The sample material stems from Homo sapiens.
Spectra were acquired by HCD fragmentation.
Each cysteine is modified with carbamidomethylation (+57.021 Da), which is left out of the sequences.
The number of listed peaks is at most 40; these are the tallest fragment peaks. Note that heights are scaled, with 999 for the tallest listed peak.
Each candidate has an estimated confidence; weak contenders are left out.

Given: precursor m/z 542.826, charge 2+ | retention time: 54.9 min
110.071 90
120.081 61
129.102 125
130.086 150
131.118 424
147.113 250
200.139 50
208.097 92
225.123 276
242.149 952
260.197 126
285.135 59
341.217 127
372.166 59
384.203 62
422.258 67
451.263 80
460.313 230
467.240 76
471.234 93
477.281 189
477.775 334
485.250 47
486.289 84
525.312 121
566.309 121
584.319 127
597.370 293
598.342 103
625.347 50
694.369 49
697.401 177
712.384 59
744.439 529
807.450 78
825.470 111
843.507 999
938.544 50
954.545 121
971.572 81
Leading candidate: LQVFHSLLK (90%)
PTMs: none
Explained intensity: 82%
Protein match: Transformation/transcription domain-associated protein (TRRAP, Q9Y4A5)
What each peak is:
- 110.071: imm H
- 120.081: imm F
- 129.102: y1-H2O+
- 130.086: y1-NH3+
- 147.113: y1+
- 225.123: b2-NH3+
- 242.149: b2+
- 260.197: y2+
- 285.135: internal FH
- 341.217: b3+
- 372.166: internal FHS
- 384.203: internal VFH
- 422.258: y7++
- 451.263: internal HSLL
- 460.313: y4+
- 471.234: internal VFHS
- 477.281: y8-H2O++
- 477.775: y8-NH3++
- 485.250: internal FHSL
- 486.289: y8++
- 597.370: y5+
- 625.347: b5+
- 694.369: b6-H2O+
- 712.384: b6+
- 744.439: y6+
- 807.450: b7-H2O+
- 825.470: b7+
- 843.507: y7+
- 938.544: b8+
- 954.545: y8-NH3+
- 971.572: y8+